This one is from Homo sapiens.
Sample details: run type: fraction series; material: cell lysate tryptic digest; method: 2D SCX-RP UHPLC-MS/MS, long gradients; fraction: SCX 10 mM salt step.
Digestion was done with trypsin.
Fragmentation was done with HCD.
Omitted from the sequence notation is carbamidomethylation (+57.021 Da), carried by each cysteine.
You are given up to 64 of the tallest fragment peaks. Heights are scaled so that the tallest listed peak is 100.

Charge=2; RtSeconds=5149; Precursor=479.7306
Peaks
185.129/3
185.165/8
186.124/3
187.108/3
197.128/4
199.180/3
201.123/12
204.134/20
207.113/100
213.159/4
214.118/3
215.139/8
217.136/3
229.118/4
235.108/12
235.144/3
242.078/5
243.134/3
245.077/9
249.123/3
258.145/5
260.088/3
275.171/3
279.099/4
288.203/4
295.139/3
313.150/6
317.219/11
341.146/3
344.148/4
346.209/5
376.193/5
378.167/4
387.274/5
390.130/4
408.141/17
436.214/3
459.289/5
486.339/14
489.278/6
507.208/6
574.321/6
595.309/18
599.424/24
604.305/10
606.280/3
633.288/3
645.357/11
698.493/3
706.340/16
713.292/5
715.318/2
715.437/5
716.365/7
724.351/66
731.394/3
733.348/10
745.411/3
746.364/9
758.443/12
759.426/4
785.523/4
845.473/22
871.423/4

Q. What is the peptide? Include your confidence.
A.
1. SFQ(deam)DYLGK - 0.99

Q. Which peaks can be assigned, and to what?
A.
ion	m/z
y2-H2O	186.12
y2-NH3	187.11
y2	204.13
a2	207.11
b2	235.11
int Q(deam)D	245.08
int DY	279.10
y3	317.22
int Q(deam)DY	408.14
y7 2+	436.21
y5	595.31
y6-H2O	706.34
y6	724.35
y7	871.42

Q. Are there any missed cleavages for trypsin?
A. Count: 0.